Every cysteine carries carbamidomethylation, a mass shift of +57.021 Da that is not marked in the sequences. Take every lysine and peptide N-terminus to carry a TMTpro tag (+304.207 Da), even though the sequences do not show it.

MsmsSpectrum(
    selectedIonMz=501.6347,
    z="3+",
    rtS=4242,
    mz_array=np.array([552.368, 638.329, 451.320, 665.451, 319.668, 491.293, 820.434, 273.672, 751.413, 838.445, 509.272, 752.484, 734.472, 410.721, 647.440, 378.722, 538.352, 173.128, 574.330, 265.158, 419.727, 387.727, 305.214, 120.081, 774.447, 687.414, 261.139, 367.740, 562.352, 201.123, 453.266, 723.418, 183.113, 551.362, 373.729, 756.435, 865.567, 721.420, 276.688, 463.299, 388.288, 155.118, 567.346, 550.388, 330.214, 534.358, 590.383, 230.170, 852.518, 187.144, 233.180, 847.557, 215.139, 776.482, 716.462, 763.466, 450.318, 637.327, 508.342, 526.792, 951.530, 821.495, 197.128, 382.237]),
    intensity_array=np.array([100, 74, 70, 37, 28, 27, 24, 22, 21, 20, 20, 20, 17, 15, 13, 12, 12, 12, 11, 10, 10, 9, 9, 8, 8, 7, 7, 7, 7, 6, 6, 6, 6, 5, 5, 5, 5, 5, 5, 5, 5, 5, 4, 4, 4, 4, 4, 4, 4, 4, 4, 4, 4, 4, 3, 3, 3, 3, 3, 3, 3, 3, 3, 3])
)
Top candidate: WM[Oxidation]LSLTK
Estimated confidence: almost certain, 99%
PTMs: oxidation on M2; Formula: C57[13C]14H117N11[15N]4O17S; Theoretical neutral mass: 1501.8824 Da; Precursor mass error: -0.1 ppm; Backbone bonds with an ion: 6 of 6; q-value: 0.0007; Protein's organism: Mus musculus; Neutral mass: 1501.882 Da; Residues the ladder does not order: none
Ion assignments:
y1	451.320
y2	552.368
y2^2+	276.688
y3	665.451
y4	752.484
y5	865.567
b1	491.293
b2	638.329
b3	751.413
b4	838.445
b5	951.530
y2-18	534.358
y3-18	647.440
y4-18	734.472
y4-18^2+	367.740
y5-18	847.557
b2-64	574.330
b3-64	687.414
b4-64	774.447
b4-18	820.434
a1	463.299
a3	723.418
internal LS-28	173.128
internal LS-18	183.113
internal LT-28	187.144
internal LT-18	197.128
internal LS	201.123
internal LT	215.139
whole tag	305.214

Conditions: Derived from Mus musculus. Conditions of this sample: extract: streptavidin-enriched biotinylated proteins; fraction: fraction 11. The sample was digested using trypsin. Fragmentation: HCD.